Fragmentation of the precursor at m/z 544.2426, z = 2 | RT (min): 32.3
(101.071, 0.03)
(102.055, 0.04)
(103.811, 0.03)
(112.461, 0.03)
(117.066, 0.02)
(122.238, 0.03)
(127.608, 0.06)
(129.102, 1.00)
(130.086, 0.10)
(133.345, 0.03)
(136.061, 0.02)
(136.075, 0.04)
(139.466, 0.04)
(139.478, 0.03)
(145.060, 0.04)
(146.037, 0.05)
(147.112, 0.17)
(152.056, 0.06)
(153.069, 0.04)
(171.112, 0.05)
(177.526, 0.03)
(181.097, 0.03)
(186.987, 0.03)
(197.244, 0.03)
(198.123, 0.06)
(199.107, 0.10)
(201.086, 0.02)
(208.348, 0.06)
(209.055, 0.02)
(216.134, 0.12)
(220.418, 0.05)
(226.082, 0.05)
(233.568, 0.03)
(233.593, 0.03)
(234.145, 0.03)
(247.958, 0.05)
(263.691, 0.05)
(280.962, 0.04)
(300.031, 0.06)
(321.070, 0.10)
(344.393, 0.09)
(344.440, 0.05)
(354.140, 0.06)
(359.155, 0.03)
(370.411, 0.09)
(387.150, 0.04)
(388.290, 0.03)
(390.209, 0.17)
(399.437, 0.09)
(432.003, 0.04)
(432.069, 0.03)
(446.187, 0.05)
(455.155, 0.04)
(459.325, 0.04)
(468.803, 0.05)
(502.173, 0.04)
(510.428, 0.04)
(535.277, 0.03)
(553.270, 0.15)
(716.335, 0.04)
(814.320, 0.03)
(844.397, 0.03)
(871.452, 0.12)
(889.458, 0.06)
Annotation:
* 101.071 = imm. Q
* 102.055 = a1
* 136.075 = imm. Y
* 226.082 = b2-H2O
* 354.140 = b3-H2O
* 390.209 = y4
* 553.270 = y5
* 716.335 = y6
* 844.397 = y7
What it could be: {"ENQYYGTGR": "strong, 85%"}
PTMs: none; Formula: C46H66N14O17; Theoretical neutral mass: 1086.4730 Da; Precursor error: -2.2 ppm; Share of listed intensity explained: 14%; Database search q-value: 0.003; Measured neutral mass: 1086.471 Da; Peptide ends: one end was not made by the enzyme

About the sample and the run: A multicistronic plasmid carrying several genes relevant to a synthetic cell, forming a partial minimal genome, was expressed in the recombinant PURE cell-free system. Sample details: material: cell-free expression reaction (PURE system); time: 16 h at 37 °C; extract: tryptic digest. The sample was digested using trypsin. Tandem mass spectra were obtained on Q Exactive.